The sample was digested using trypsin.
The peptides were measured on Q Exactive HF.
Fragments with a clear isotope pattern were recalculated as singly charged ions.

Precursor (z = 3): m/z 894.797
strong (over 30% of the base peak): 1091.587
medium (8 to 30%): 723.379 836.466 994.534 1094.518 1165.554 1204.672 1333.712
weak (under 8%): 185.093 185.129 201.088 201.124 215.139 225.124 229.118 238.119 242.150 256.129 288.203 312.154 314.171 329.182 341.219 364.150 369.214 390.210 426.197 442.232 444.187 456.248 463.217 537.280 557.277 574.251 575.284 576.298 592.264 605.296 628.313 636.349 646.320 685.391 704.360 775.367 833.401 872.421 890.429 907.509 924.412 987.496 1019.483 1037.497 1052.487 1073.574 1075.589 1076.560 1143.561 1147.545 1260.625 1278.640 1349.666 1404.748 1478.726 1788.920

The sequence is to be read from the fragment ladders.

The precursor appears at m/z 894.797 with charge 3+; its neutral mass is 2681.369 Da.

y ions, from the C-terminus, starting at water plus a proton (19.018):
y ion 390.210: +371.192 = a stretch that the mass alone does not identify
y ion 537.280: +147.070 = F
y ion 636.349: +99.069 = V
y ion 723.379: +87.030 = S
y ion 836.466: +113.087 = L/I
y ion 907.509: +71.043 = A
y ion 994.534: +87.025 = S
y ion 1091.587: +97.053 = P
y ion 1204.672: +113.085 = L/I
y ion 1333.712: +129.040 = E
y ion 1404.748: +71.036 = A
Delta mass, final y ion to intact peptide (MH+): 1277.63 = a stretch that the mass alone does not identify

Reading from the N-terminal end, the b series starts at a proton (1.007):
b2 242.150: +241.143 = tentatively L/I + Q, order unknown
b3 329.182: +87.032 = S
b5 605.296: +276.114 = tentatively E + F, order unknown
b6 704.360: +99.064 = V
b7 833.401: +129.041 = E
b8 890.429: +57.028 = G
b9 1037.497: +147.068 = F
b10 1094.518: +57.021 = G
b11 1165.554: +71.036 = A
b12 1278.640: +113.086 = L/I
b13 1349.666: +71.026 = A
b14 1478.726: +129.060 = E

Sequence with mass gaps: [gap 241.143]S[gap 276.114]VEGFGALAELPSALSVF[gap 371.192]. L = Leu or Ile.

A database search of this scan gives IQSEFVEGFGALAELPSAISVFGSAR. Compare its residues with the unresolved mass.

Gap 241.143 -> IQ (241.143)
Gap 276.114 -> EF (276.111)
Gap 371.192 -> GSAR (371.192)
The peptide's calculated mass is 2681.370 Da.

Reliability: high
Peaks accounted for: 390.210 y4, 537.280 y5, 636.349 y6, 723.379 y7, 836.466 y8, 907.509 y9, 994.534 y10, 1091.587 y11, 1204.672 y12, 1333.712 y13, 1404.748 y14, 242.150 b2, 329.182 b3, 605.296 b5, 704.360 b6, 833.401 b7, 890.429 b8, 1037.497 b9, 1094.518 b10, 1165.554 b11, 1278.640 b12, 1349.666 b13, 1478.726 b14, 1073.574 y11-H2O, 225.124 b2-NH3, 312.154 b3-NH3, 872.421 b8-H2O, 1019.483 b9-H2O, 1147.545 b11-H2O, 1260.625 b12-H2O, 185.093 int(PS), 185.129 int(AL), 201.088 int(AE), 201.124 int(IS), 229.118 int(VE), 238.119 int(PSA-H2O), 256.129 int(PSA), 314.171 int(LAE), 364.150 int(SEF), 369.214 int(LPSA), 456.248 int(PSAIS), 463.217 int(SEFV)